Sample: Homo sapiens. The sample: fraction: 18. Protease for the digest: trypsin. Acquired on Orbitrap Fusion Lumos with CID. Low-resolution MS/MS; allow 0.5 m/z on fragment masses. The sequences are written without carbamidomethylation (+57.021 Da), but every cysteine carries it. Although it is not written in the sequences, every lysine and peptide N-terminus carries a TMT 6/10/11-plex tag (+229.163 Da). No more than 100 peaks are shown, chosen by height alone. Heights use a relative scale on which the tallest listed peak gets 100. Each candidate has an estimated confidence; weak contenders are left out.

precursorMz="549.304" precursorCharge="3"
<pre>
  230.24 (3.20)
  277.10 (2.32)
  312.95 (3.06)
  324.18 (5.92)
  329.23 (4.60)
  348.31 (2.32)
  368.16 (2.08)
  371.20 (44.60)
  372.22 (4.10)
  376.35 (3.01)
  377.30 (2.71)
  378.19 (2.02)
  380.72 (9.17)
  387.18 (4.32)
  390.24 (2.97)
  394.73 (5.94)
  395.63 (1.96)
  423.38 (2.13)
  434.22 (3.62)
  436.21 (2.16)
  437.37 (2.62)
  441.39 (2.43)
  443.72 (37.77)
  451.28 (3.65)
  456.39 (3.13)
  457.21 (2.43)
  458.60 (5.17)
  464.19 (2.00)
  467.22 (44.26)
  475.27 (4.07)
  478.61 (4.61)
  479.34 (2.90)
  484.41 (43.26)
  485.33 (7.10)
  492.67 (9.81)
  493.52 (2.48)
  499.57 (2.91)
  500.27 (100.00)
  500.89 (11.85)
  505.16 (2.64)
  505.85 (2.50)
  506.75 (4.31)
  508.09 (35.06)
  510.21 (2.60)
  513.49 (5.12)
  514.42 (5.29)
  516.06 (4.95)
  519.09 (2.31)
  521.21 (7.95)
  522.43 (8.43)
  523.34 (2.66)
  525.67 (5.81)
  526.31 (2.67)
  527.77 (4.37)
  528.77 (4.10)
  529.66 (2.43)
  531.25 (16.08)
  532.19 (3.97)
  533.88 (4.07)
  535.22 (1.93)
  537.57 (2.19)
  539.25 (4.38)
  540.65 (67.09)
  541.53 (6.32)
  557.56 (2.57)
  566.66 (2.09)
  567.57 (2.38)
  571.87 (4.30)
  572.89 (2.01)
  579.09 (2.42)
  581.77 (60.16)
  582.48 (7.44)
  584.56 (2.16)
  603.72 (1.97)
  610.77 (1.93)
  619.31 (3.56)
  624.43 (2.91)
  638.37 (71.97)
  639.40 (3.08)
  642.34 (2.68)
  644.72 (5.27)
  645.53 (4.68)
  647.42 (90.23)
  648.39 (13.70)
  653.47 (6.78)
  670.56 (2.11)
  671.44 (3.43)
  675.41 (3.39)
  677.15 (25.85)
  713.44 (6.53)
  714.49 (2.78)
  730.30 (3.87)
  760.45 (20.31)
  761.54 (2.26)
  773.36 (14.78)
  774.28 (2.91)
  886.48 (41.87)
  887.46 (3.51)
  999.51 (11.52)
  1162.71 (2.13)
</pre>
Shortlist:
* SPDDELLYLPVR: 0.99
PTMs: only the fixed ones
Elemental formula: C72[13C]4H121N16[15N]O23
Monoisotopic mass: 1644.8926 Da
Backbone bonds with an ion: 5 of 11
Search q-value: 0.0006
Organism: Homo sapiens
Ions assigned:
b7^2+ 500.27
y5 647.42
b9^2+ 638.37
b8^2+ 581.77
y3 371.20
y4 484.41
b6 886.48
b6^2+ 443.72
y6 760.45
b5 773.36
y5 isotope 648.39
b7 999.51
y8-H2O^2+ 492.67
y6^2+ 380.72
y4 isotope 485.33
y3 isotope 372.22
b6 isotope 887.46
b5 isotope 774.28
y7^2+ 437.37
y6 isotope 761.54